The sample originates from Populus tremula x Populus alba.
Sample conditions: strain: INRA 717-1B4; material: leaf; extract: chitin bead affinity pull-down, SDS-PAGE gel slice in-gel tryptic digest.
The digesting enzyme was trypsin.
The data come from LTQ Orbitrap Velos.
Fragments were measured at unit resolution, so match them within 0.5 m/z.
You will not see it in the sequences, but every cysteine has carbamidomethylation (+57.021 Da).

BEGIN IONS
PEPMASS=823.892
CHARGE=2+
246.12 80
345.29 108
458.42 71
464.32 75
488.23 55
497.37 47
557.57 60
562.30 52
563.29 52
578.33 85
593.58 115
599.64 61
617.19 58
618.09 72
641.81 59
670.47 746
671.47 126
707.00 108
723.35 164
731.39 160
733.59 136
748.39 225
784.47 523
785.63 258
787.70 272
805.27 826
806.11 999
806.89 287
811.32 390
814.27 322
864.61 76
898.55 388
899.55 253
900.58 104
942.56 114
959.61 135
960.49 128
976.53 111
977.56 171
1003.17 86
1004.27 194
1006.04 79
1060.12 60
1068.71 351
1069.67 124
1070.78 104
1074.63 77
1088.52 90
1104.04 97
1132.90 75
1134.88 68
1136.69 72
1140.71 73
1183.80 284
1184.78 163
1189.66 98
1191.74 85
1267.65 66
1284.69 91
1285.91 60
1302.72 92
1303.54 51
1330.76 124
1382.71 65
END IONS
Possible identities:
#1 SNN(deam)FDGLNNPDIVAR: weak
#2 SNNFDGLN(deam)NPDIVAR: very weak
#3 SNNFDGLNN(deam)PDIVAR: very weak
#4 SN(deam)NFDGLNNPDIVAR: very weak
The peaks do not settle the modification site.
Peak identities (best match): {"y(2)": 246.12, "y(3)": 345.29, "y(4)": 458.42, "b(4)": 464.32, "y(9)-18^2+": 497.37, "b(5)-17": 562.30, "y(6)": 670.47, "y(6) 13C": 671.47, "y(13)^2+": 723.35, "b(7)-18": 731.39, "y(7)": 784.47, "y(7) 13C": 785.63, "y(8)": 898.55, "y(8) 13C": 899.55, "b(9)": 977.56, "y(10)": 1068.71, "y(10) 13C": 1069.67, "b(10)": 1074.63, "y(11)": 1183.80, "y(11) 13C": 1184.78, "b(11)": 1189.66, "b(12)-18": 1284.69, "b(12)": 1302.72, "b(12) 13C": 1303.54, "y(12)": 1330.76}